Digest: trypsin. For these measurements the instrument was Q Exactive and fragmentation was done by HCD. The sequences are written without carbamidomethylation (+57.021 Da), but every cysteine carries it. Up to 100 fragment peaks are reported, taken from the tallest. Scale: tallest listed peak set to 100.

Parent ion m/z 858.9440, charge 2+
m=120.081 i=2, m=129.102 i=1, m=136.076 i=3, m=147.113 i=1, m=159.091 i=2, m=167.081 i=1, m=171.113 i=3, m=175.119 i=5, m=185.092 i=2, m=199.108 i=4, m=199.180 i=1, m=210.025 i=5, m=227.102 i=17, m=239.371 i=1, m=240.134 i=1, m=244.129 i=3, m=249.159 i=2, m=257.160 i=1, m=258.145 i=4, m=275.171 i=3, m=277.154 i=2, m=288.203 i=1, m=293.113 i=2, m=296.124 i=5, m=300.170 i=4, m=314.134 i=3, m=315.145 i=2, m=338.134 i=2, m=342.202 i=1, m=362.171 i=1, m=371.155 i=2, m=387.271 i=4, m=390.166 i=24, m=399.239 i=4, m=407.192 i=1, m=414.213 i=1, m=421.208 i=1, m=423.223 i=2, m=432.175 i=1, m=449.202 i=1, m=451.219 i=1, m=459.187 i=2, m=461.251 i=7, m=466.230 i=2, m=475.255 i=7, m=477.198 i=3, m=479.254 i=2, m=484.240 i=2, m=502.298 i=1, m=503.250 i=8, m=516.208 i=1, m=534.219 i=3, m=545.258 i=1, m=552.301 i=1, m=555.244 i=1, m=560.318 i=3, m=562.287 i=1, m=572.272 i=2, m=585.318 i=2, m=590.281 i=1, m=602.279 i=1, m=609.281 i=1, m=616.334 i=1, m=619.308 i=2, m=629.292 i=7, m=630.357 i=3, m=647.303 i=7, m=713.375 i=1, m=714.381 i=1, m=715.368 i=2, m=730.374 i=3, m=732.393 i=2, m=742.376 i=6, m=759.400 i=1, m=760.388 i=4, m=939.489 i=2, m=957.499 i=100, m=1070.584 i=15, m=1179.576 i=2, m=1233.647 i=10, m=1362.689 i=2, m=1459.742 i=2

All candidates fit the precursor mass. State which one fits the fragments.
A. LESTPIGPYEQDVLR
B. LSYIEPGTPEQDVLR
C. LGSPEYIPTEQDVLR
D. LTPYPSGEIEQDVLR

C.

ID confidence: confident, 99%
Ion assignments: 175.119 is y(1) | 288.203 is y(2) | 387.271 is y(3) | 502.298 is y(4) | 630.357 is y(5) | 759.400 is y(6) | 957.499 is y(8) | 479.254 is y(8)(2+) | 1070.584 is y(9) | 1233.647 is y(10) | 1362.689 is y(11) | 1459.742 is y(12) | 730.374 is y(12)(2+) | 171.113 is b(2) | 258.145 is b(3) | 484.240 is b(5) | 647.303 is b(6) | 760.388 is b(7) | 939.489 is y(8)-18 | 240.134 is b(3)-18 | 466.230 is b(5)-18 | 629.292 is b(6)-18 | 742.376 is b(7)-18 | 619.308 is a(6) | 732.393 is a(7) | 167.081 is internal-SP-18 | 185.092 is internal-SP | 199.108 is internal-PT | 227.102 is internal-PE | 249.159 is internal-YI-28 | 277.154 is internal-YI | 293.113 is internal-EY | 296.124 is internal-SPE-18 | 314.134 is internal-SPE | 371.155 is internal-GSPE | 390.166 is internal-PEY | 475.255 is internal-YIPT | 477.198 is internal-SPEY | 503.250 is internal-PEYI | 136.076 is immonium Y